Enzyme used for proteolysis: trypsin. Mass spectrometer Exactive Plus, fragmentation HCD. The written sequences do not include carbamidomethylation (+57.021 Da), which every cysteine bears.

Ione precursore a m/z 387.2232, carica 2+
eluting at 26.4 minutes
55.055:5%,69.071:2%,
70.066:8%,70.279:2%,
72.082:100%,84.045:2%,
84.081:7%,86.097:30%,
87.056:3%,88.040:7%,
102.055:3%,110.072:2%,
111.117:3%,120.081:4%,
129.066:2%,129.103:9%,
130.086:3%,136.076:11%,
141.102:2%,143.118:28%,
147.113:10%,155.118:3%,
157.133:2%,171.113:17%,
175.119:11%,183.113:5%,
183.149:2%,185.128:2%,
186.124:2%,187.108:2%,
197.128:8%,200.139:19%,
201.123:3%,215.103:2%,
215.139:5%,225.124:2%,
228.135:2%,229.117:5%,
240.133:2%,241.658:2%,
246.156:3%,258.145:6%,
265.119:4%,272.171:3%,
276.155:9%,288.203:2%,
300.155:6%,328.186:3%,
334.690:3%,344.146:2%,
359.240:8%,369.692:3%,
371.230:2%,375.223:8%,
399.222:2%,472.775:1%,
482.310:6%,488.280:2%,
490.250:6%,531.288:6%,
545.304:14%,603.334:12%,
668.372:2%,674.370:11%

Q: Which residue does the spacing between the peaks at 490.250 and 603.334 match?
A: Here the gap is 113.084, a match for leucine or isoleucine (L/I) with its residue mass of 113.084.

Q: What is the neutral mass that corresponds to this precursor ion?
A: 772.432 Da, calculated as (m/z − 1.00728) × 2.

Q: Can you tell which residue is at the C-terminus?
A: K, that is, lysine.

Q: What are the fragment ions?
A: y1 +K = 147.113, y2 +E = 276.155, y3 +V = 375.223, y4 +D = 490.250, y5 +L = 603.334, y6 +A = 674.370, b2 +VA = 171.113, b4 +LD = 399.222, y1-H2O = 129.103, y1-NH3 = 130.086, y2-H2O = 258.145, a2 = 143.118, a4 = 371.230, AL-CO internal = 157.133, AL internal = 185.128, DV-CO internal = 187.108, LD-CO internal = 201.123, DV internal = 215.103, LD internal = 229.117, ALD internal = 300.155, LDV internal = 328.186, DVE internal = 344.146, imm V = 72.082, imm E-H2O = 84.045, imm K-NH3 = 84.081, imm L/I = 86.097, imm D = 88.040, imm E = 102.055

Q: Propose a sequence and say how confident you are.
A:
- VALDVEK [very strong, 99%]

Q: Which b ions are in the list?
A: b2 and b4.

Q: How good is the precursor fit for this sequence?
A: The theoretical value, m/z 387.2238, yields a relative error of -1.6 ppm.